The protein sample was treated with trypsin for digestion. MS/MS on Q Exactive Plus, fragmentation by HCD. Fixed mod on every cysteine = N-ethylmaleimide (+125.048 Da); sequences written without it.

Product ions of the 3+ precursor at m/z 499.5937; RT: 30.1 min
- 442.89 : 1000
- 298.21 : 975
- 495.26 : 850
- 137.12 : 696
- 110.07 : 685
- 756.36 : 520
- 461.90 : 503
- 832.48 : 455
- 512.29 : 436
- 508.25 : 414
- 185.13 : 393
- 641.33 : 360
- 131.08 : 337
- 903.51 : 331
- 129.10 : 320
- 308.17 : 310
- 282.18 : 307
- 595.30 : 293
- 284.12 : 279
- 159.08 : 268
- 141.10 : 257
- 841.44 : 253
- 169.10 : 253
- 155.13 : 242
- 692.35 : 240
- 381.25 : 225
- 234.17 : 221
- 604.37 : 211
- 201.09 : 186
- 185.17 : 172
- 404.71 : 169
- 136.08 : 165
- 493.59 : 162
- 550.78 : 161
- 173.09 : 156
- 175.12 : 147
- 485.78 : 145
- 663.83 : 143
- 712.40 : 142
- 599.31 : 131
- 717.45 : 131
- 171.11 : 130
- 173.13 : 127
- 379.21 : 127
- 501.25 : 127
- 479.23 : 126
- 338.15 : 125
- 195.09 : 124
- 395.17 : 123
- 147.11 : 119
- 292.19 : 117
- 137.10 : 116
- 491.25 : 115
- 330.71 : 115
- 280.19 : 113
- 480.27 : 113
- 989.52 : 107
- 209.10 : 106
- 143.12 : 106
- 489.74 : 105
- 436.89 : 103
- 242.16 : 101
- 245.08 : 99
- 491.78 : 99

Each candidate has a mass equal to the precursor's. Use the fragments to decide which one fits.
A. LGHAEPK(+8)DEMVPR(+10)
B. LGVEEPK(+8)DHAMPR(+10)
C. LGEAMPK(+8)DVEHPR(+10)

LGHAEPK(+8)DEMVPR(+10) (A). The number of matched b and y ions is 15 for A, 5 for B and 6 for C.

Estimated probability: 99%
Peak identities: 185.13 y1, 282.18 y2, 381.25 y3, 512.29 y4, 641.33 y5, 756.36 y6, 989.52 y8, 495.26 y8++, 595.30 y10++, 663.83 y11++, 442.89 y11+++, 692.35 y12++, 461.90 y12+++, 171.11 b2, 308.17 b3, 379.21 b4, 508.25 b5, 550.78 y9-H2O++, 143.12 a2, 493.59 precursor-H2O+++, 338.15 internal-HAE, 395.17 internal-GHAE, 110.07 H immonium